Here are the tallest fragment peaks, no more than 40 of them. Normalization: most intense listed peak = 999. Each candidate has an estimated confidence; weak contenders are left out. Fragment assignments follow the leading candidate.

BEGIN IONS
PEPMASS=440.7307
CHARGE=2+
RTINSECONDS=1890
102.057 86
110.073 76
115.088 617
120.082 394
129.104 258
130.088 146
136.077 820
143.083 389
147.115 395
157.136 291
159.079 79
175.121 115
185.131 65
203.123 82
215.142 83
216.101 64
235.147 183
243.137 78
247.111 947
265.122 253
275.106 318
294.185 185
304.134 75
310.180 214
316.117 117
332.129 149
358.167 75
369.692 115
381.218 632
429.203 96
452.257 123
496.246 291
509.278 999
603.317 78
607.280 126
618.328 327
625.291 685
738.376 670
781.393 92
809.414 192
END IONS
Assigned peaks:
y1 +K: 147.12
y2 +Y: 310.18
y3 +A: 381.22
y4 +D: 496.25
y5 +E: 625.29
y6 +I: 738.38
y6²⁺: 369.69
y7 +A: 809.41
b2 +AA: 143.08
y1-H2O: 129.10
y1-NH3: 130.09
y5-H2O: 607.28
a2: 115.09
internal-AI-CO: 157.14
internal-AI: 185.13
internal-IE-CO: 215.14
internal-IE: 243.14
internal-EDA: 316.12
internal-IED: 358.17
internal-AIED: 429.20
imm E: 102.06
imm Y: 136.08
Assignment: AAIEDAYK - 99%
Cleavages seen: 7 of 7; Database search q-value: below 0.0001; Measured neutral mass: 879.447 Da; Order not fixed by the main ion series: none

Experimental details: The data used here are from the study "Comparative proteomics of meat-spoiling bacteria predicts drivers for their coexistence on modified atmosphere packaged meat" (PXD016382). The sample: material: bacterial cells; medium: meat simulation medium; time: exponential growth phase. Cleaved with trypsin. These are HCD spectra acquired on Q Exactive HF-X.